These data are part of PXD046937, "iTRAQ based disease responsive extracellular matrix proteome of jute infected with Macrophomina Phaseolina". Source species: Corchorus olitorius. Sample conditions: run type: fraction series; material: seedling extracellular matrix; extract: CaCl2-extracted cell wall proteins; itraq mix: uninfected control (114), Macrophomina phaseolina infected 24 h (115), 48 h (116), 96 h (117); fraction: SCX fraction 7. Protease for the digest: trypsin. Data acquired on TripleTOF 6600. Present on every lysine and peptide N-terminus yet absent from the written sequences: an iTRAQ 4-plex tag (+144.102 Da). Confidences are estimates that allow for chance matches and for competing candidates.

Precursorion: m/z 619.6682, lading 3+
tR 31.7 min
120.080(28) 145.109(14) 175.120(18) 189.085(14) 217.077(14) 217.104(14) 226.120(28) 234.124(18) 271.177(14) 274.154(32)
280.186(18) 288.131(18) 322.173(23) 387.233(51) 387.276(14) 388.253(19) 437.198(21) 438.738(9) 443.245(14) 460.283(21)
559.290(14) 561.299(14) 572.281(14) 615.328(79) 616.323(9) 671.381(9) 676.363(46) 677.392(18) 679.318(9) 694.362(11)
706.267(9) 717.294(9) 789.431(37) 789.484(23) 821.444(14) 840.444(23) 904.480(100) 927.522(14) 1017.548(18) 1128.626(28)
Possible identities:
  EIPMPQIDISEATLR | 99%
Formula: C78[13C]3H137N20[15N]O26S; Theoretical neutral mass: 1855.9835 Da; Error: -0.4 ppm; Bonds covered: 9 of 14; Protein match: Desiccation-related protein PCC13-62-like protein (COLO4_23383, A0A1R3IH37); Protein positions: 123-137; Precursor neutral mass: 1855.983 Da; Residues the ladder does not order: P3-M4, P5-Q6, S10-E11, A12-L14
Peak identities: whole tag at 145.109; y1 at 175.120; internal-PQ at 226.120; y2-NH3 at 271.177; b1 at 274.154; b2 at 387.233; y4-NH3 at 443.245; y4 at 460.283; b4 at 615.328; b4 M+1 at 616.323; y6 at 676.363; b5-H2O at 694.362; y7 at 789.431; b6 at 840.444; y8 at 904.480; y9 at 1017.548; y10-NH3 at 1128.626